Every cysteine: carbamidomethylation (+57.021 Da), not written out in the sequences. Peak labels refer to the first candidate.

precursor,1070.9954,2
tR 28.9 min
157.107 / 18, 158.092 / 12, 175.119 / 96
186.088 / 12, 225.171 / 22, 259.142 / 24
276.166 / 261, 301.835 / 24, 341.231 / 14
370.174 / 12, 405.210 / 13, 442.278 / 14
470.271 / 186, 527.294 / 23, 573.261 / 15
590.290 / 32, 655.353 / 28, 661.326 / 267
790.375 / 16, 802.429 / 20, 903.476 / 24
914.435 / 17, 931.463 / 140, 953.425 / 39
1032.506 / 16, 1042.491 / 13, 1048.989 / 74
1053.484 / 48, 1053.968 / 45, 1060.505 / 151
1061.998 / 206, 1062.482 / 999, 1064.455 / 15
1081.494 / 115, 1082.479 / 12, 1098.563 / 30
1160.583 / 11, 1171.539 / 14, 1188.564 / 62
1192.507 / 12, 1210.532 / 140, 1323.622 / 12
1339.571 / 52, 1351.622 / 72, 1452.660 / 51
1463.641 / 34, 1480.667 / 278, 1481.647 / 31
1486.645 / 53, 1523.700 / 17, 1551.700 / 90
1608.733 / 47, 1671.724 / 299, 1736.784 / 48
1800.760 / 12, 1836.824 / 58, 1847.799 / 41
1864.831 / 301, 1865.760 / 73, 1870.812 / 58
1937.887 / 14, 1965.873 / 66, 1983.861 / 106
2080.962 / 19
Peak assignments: 175.119: y1 +R | 276.166: y2 +T | 405.210: y3 +E | 590.290: y5 +GQ | 661.326: y6 +A | 790.375: y7 +E | 953.425: y8 +Y | 1081.494: y9 +Q | 1210.532: y10 +E | 1339.571: y11 +E | 1486.645: y12 +F | 1671.724: y14 +GQ | 1800.760: y15 +E | 341.231: b3 +RIA | 470.271: b4 +E | 527.294: b5 +G | 655.353: b6 +Q | 802.429: b7 +F | 931.463: b8 +E | 1060.505: b9 +E | 1188.564: b10 +Q | 1351.622: b11 +Y | 1480.667: b12 +E | 1551.700: b13 +A | 1608.733: b14 +G | 1736.784: b15 +Q | 157.107: y1-H2O | 158.092: y1-NH3 | 259.142: y2-NH3 | 573.261: y5-NH3 | 1064.455: y9-NH3 | 914.435: b8-NH3 | 1042.491: b9-H2O | 1171.539: b10-NH3 | 1463.641: b12-NH3 | 1847.799: b16-H2O | 442.278: a4 | 1032.506: a9 | 1061.998: precursor-H2O(2+) | 1062.482: precursor-NH3(2+) | 186.088: int GQ
Matches:
1. RIAEGQFEEQYEAGQETR | high
Mass error: -2.7 ppm | Explained intensity: 78% | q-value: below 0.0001 | Protein's organism: Sordaria macrospora | Neutral mass: 2139.976 Da | Residues the ladder does not order: R1-A3

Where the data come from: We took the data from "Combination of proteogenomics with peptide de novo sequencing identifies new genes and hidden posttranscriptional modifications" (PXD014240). The origin of the sample is Sordaria macrospora. The sample: strain: R19027 (wild type); genotype: wild type; genome: PRJNA391581; material: mycelium; time: 7 days; medium: BMM liquid medium; method: trypsin digestion, pH 8. The proteins had been digested by trypsin.